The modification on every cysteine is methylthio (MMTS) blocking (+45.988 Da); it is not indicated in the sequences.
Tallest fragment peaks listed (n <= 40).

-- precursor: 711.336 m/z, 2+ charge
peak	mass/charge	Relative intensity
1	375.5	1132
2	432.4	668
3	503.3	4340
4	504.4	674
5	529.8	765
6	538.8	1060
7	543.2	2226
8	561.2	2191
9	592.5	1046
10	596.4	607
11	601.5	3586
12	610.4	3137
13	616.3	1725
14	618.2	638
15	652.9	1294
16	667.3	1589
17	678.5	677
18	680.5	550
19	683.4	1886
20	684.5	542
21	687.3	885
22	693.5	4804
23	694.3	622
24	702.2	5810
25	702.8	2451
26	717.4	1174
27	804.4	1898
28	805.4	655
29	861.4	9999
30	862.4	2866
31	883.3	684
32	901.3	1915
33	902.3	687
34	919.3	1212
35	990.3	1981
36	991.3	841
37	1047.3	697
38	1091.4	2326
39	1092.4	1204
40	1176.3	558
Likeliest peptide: AMQTEGSTIQEAR
Match confidence: confident
Next best: nothing close
Mods: none
Explained intensity: 71%
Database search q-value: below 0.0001
Measured neutral mass: 1420.657 Da
Order not shown by the fragments: A1-M2, E11-R13
Assigned peaks:
503.3,y4
504.4,y4 M+1
543.2,b5-H2O
561.2,b5
601.5,y11-H2O²⁺
610.4,y11²⁺
616.3,y5
618.2,b6
687.3,b7-H2O
702.2,p-H2O²⁺
717.4,y6
804.4,y7
805.4,y7 M+1
861.4,y8
862.4,y8 M+1
901.3,b9-H2O
919.3,b9
990.3,y9
991.3,y9 M+1
1047.3,b10
1091.4,y10
1092.4,y10 M+1

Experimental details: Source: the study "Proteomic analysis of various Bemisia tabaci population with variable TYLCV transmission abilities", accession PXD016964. Organism(s): Bemisia tabaci. Recorded for this sample: material: whole adult insects; medium: cotton seedlings. Cleaved with trypsin. The peptides were measured on LTQ Orbitrap Velos. Fragment m/z values are accurate only to about 0.5.